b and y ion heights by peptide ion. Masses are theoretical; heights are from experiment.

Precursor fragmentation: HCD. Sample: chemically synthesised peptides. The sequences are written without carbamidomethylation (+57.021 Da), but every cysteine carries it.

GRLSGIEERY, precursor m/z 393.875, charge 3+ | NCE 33
182.081	13	y_1
214.130	7	b_2
327.214	2	b_3
338.182	14	y_2
414.246	8	b_4
467.225	39	y_3
471.267	100	b_5
584.352	11	b_6
596.267	81	y_4
709.352	1	y_5

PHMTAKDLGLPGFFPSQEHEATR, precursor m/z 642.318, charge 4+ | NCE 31
175.119	6	y_1
235.119	40	b_2
276.167	2	y_2
307.156	5	y_5^2
347.204	6	y_3
352.169	3	y_9^3
366.159	5	b_3
391.187	5	b_7^2
435.707	2	y_7^2
447.729	8	b_8^2
476.239	19	b_9^2
476.246	19	y_4
479.223	5	y_8^2
501.572	96	y_13^3
527.749	61	y_9^2
532.781	19	b_10^2
538.244	8	b_5
539.267	3	y_14^3
566.289	2	b_16^3
581.308	4	b_11^2
601.283	29	y_10^2
609.819	2	b_12^2
613.305	11	y_5
634.311	3	y_17^3
666.339	6	b_6
674.818	11	y_11^2
683.353	5	b_13^2
703.328	24	y_12^2
734.371	4	y_20^3
742.348	7	y_6
751.855	100	y_13^2
756.887	2	b_14^2
778.051	4	y_21^3
781.366	6	b_7
808.397	2	y_14^2
836.908	2	y_15^2
870.406	4	y_7
894.450	4	b_8
951.472	10	b_9
957.438	6	y_8
1054.491	39	y_9
1064.556	21	b_10
1110.531	3	b_20^2
1201.560	5	y_10

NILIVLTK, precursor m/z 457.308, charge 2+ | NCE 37
147.113	42	y_1
228.134	41	b_2
248.160	100	y_2
341.218	14	b_3
361.245	86	y_3
460.313	64	y_4
573.397	49	y_5
686.481	60	y_6
799.565	2	y_7

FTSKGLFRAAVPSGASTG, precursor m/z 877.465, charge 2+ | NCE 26
177.087	4	y_2
249.123	3	b_2
264.119	3	y_3
392.178	2	y_5
464.250	3	b_4
479.210	1	y_6
521.272	2	b_5
576.262	98	y_7
589.838	7	b_11^2
634.356	4	b_6
638.364	5	b_12^2
675.331	10	y_8
681.880	4	b_13^2
709.891	4	y_15^2
710.391	8	b_14^2
745.909	26	b_15^2
753.407	7	y_16^2
781.424	2	b_7
789.425	25	b_16^2
803.931	3	y_17^2
839.949	13	b_17^2
937.525	3	b_8
973.506	3	y_11
1008.562	3	b_9
1079.600	10	b_10
1120.575	8	y_12
1178.668	100	b_11
1233.659	3	y_13
1275.721	1	b_12
1290.680	17	y_14
1362.753	2	b_13
1418.775	2	y_15
1419.774	2	b_14
1490.811	6	b_15
1505.807	2	y_16
1577.844	1	b_16

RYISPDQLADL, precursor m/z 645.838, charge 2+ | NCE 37
132.102	14	y_1
247.129	23	y_2
318.166	2	y_3
320.172	3	b_2
366.687	7	b_6^2
430.717	3	b_7^2
433.256	18	b_3
487.259	4	b_8^2
520.288	51	b_4
732.367	79	b_6
860.426	100	b_7
973.510	16	b_8
1044.547	15	b_9
1159.574	16	b_10

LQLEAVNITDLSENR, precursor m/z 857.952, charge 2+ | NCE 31
175.119	6	y_1
242.150	100	b_2
289.162	13	y_2
355.234	20	b_3
418.204	5	y_3
484.277	8	b_4
505.237	18	y_4
555.314	8	b_5
618.321	37	y_5
654.382	5	b_6
733.348	15	y_6
768.425	2	b_7
834.395	54	y_7
881.509	3	b_8
947.479	23	y_8
1061.522	76	y_9
1160.591	38	y_10
1231.628	40	y_11
1360.670	32	y_12
1473.754	37	y_13

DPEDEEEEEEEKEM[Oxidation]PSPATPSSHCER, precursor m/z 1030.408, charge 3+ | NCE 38
175.119	12	y_1
213.087	32	b_2
304.162	6	y_2
342.130	54	b_3
436.688	13	y_7^2
457.157	32	b_4
464.192	11	y_3
487.211	5	y_8^2
571.256	8	y_10^2
586.199	21	b_5
601.251	12	y_4
688.283	9	y_5
715.242	13	b_6
775.315	14	y_6
844.284	9	b_7
872.368	100	y_7
973.416	24	y_8
1044.453	10	y_9
1102.370	3	b_9
1123.470	5	y_19^2
1141.505	75	y_10
1228.537	14	y_11
1325.590	54	y_12
1472.626	4	y_13

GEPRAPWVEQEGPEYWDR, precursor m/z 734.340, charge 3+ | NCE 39
175.119	100	y_1
187.071	15	b_2
284.124	18	b_3
290.146	16	y_2
433.196	4	y_6^2
440.225	16	b_4
476.225	26	y_3
511.262	14	b_5
511.756	2	b_9^2
639.289	47	y_4
640.307	13	b_11^2
768.331	15	y_5
794.394	41	b_7
893.463	19	b_8
922.405	65	y_7
1007.974	3	y_16^2
1022.505	18	b_9
1051.448	23	y_8
1150.564	4	b_10
1179.506	8	y_9
1308.549	10	y_10

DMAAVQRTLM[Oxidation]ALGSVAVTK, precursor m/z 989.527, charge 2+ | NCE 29
147.113	50	y_1
247.075	13	b_2
248.160	100	y_2
318.112	15	b_3
347.229	46	y_3
389.149	25	b_4
418.266	65	y_4
488.217	24	b_5
517.334	14	y_5
567.276	23	b_10^2
602.794	87	b_11^2
604.366	16	y_6
659.336	28	b_12^2
661.388	33	y_7
687.847	46	b_13^2
731.363	37	b_14^2
816.416	36	b_16^2
845.509	18	y_9
916.474	46	b_18^2
932.013	70	y_18^2
1133.544	17	b_10
1317.665	20	b_12

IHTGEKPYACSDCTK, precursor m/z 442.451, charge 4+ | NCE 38
147.113	38	y_1
248.160	25	y_2
251.150	100	b_2
352.198	15	b_3
408.191	51	y_3
463.740	20	b_8^2
499.259	7	b_9^2
523.218	26	y_4
538.262	11	b_5
610.250	35	y_5
666.357	5	b_6

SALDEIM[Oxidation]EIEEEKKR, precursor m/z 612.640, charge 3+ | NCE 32
159.076	75	b_2
175.119	31	y_1
216.158	1	y_3^2
272.160	12	b_3
303.214	12	y_2
345.201	1	y_5^2
387.187	6	b_4
409.722	4	y_6^2
431.309	13	y_3
466.264	8	y_7^2
516.230	3	b_5
530.785	9	y_8^2
560.352	12	y_4
604.303	53	y_9^2
660.845	40	y_10^2
689.394	20	y_5
725.366	41	y_11^2
782.880	100	y_12^2
818.437	46	y_6
839.422	60	y_13^2
874.940	3	y_14^2
905.392	1	b_8
931.521	25	y_7
1060.563	29	y_8
1207.599	15	y_9
1320.683	2	y_10

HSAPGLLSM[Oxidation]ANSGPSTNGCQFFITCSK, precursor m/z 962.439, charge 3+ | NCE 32
147.113	5	y_1
225.098	29	b_2
234.145	23	y_2
248.115	17	y_4^2
296.135	26	b_3
394.175	39	y_3
495.223	100	y_4
563.294	26	b_6
608.307	36	y_5
676.378	42	b_7
755.376	29	y_6
823.869	20	y_14^2
902.444	19	y_7
981.482	11	b_10
1030.503	12	y_8
1095.525	10	b_11
1247.555	24	y_10
1361.598	23	y_11
1638.754	10	b_17

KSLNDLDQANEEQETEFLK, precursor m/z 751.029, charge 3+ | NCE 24
147.113	80	y_1
260.197	28	y_2
329.218	9	b_3
393.703	18	b_7^2
407.265	38	y_3
443.261	9	b_4
447.732	18	y_7^2
457.733	47	b_8^2
493.251	36	b_9^2
536.308	29	y_4
550.273	20	b_10^2
558.288	23	b_5
576.775	14	y_9^2
614.794	69	b_11^2
637.356	57	y_5
669.315	22	y_11^2
671.372	46	b_6
679.315	20	b_12^2
733.344	33	y_12^2
743.344	14	b_13^2
766.398	85	y_6
786.399	58	b_7
807.866	20	b_14^2
894.457	100	y_7
914.458	75	b_8
985.495	76	b_9
996.445	30	b_17^2
1023.499	88	y_8
1099.538	26	b_10
1152.542	43	y_9
1228.580	21	b_11
1266.585	45	y_10